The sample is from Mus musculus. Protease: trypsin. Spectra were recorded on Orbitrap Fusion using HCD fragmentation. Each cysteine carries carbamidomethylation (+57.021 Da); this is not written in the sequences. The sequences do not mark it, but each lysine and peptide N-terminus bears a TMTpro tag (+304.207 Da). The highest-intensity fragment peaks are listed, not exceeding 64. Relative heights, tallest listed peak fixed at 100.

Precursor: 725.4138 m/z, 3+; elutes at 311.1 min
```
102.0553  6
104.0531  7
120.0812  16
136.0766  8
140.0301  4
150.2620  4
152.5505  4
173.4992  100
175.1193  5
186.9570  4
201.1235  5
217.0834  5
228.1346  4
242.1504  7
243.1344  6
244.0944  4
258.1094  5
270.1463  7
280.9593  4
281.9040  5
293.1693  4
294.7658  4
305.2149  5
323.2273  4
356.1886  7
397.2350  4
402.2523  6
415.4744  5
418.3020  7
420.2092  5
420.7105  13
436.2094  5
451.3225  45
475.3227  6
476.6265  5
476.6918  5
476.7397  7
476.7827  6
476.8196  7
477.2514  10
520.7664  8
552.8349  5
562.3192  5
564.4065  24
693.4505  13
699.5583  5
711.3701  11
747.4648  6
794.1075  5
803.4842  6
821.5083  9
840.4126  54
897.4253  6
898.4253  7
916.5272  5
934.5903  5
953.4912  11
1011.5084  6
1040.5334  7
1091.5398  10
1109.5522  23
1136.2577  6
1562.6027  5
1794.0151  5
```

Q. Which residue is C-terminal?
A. It is lysine (K).

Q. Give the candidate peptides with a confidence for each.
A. TSSMEISSILQELK
Certainty: almost certain, 99%
Other possibilities: n/a

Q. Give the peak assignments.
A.
Imm-E	102.0553
Imm-M	104.0531
cleaved tag	305.2149
y4-H2O 2+	402.2523
y1	451.3225
b3-H2O	562.3192
y2	564.4065
y3	693.4505
b4	711.3701
y4	821.5083
b5	840.4126
y5	934.5903
b6	953.4912
b7	1040.5334
b8-H2O	1109.5522

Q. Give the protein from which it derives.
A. Centrosomal protein of 170 kDa (Cep170, Q6A065), residues 1468 to 1481.

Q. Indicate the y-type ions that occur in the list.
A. y1, y2, y3, y4 and y5.

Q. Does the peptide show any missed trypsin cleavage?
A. No missed sites.

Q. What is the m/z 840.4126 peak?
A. The peak at m/z 840.4126 belongs to b5, i.e. the first 5 residues (TSSME), charge 1+.